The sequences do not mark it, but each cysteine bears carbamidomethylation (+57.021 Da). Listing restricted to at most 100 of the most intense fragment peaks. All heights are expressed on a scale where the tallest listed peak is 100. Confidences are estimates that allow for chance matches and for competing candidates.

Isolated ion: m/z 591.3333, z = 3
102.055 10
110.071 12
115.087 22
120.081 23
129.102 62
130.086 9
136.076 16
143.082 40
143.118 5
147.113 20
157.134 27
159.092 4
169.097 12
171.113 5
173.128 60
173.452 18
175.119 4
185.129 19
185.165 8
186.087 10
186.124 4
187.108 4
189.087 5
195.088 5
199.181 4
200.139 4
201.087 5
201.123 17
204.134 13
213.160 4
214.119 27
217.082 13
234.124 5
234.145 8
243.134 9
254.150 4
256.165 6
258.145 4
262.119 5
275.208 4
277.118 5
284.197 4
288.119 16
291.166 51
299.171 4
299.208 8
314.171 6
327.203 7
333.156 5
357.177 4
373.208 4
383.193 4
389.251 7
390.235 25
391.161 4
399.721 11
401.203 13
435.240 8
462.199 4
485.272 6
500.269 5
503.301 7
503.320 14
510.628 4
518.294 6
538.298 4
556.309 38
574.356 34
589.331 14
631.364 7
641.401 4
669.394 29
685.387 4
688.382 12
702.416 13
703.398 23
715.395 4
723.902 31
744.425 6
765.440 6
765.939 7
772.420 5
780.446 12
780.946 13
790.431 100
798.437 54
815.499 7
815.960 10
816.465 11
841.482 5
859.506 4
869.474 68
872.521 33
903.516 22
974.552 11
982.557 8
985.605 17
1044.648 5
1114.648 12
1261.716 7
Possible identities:
* KAVDAALEAISEALVSGK [99%]
Mass error: +3.0 ppm
Backbone bonds with an ion: 15 of 17
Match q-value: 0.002
From protein: DNA-binding protein HU-beta (hup, A0AA86ALK1)
Protein positions: 23-40
Protein's organism: Sulfurospirillum multivorans
Termini: one end was not made by the enzyme
Peaks accounted for: {"y1 +K": 147.113, "y2 +G": 204.134, "y3 +S": 291.166, "y4 +V": 390.235, "y5 +L": 503.320, "y6 +A": 574.356, "y7 +E": 703.398, "y8 +S": 790.431, "y9 +I": 903.516, "y10 +A": 974.552, "b2 +KA": 200.139, "b3 +V": 299.208, "b5 +DA": 485.272, "b6 +A": 556.309, "b7 +L": 669.394, "b8 +E": 798.437, "b8++": 399.721, "b9 +A": 869.474, "b9++": 435.240, "b10 +I": 982.557, "y1-H2O": 129.102, "y1-NH3": 130.086, "y2-H2O": 186.124, "y2-NH3": 187.108, "y4-NH3": 373.208, "y7-H2O": 685.387, "y8-H2O": 772.420, "b6-H2O": 538.298, "a7": 641.401, "a9": 841.482, "int AA-CO": 115.087, "int AA": 143.082, "int AV-CO": 143.118, "int AL-CO": 157.134, "int AV": 171.113, "int IS-CO": 173.128, "int AL": 185.129, "int LV-CO": 185.165, "int SE-CO": 189.087, "int EA": 201.087, "int IS": 201.123, "int LV": 213.160, "int SE": 217.082, "int LE": 243.134, "int AAL": 256.165, "int ALV": 284.197, "int SEA": 288.119, "int ALE": 314.171, "int AVDA": 357.177, "int EAIS": 401.203, "immonium E": 102.055}

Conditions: Species in the dataset: Sulfurospirillum multivorans and Sulfurospirillum cavolei NBRC 109482. Sample conditions: material: cells; extract: crude extract, short SDS gel cleanup. The protease used was trypsin. The mass spectrometer used was Orbitrap Fusion, with HCD as the fragmentation method.